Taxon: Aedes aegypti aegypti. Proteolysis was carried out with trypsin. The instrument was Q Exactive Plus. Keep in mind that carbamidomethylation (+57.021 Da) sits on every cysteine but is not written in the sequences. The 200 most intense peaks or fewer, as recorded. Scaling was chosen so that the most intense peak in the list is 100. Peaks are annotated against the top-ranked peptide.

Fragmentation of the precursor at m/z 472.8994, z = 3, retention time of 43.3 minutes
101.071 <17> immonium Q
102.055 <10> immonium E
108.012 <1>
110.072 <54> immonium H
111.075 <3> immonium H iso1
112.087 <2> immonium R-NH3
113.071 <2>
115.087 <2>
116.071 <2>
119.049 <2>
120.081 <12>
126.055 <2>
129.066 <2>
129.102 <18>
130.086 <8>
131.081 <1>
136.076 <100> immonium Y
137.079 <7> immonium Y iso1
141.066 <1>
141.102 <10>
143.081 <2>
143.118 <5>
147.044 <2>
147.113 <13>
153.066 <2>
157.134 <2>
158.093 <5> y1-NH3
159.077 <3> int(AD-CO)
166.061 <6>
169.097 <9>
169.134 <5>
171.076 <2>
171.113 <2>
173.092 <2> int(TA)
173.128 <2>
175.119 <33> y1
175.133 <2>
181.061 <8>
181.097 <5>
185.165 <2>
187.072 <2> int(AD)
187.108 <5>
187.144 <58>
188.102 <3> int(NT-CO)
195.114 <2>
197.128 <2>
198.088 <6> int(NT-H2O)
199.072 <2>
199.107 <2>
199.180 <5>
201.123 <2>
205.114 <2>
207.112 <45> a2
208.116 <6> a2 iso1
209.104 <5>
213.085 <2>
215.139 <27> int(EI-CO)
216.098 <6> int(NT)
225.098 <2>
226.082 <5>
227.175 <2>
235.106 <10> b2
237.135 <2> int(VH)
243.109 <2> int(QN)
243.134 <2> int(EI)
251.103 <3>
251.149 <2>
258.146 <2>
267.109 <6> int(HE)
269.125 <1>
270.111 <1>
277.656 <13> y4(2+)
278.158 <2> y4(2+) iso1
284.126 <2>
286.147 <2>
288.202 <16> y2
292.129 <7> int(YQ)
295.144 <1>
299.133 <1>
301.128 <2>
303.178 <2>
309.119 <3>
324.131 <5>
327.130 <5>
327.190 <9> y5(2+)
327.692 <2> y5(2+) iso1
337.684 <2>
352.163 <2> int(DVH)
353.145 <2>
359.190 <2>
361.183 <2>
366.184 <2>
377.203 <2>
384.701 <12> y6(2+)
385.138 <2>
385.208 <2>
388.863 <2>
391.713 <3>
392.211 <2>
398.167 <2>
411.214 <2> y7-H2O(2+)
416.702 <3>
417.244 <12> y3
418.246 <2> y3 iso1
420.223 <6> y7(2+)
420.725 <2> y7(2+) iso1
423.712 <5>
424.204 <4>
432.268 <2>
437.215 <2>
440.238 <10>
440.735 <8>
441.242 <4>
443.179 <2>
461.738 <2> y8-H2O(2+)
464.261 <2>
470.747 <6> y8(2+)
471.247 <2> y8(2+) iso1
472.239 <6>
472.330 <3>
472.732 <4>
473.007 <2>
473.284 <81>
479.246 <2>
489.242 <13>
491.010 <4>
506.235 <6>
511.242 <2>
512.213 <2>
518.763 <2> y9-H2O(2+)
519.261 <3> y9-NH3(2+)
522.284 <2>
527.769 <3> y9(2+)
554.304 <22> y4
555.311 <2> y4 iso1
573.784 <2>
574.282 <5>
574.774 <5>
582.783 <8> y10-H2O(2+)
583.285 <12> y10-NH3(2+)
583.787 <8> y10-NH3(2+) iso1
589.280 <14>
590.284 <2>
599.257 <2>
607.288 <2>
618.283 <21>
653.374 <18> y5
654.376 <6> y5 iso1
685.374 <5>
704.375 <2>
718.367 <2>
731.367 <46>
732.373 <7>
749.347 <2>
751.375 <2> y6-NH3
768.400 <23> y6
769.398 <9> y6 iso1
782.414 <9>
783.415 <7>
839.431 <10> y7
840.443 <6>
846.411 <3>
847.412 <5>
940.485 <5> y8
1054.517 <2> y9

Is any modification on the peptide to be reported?
No, there is none to report.

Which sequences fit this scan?
AYQNTADVHEIR
Reliability: 0.99

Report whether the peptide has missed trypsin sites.
The peptide contains none.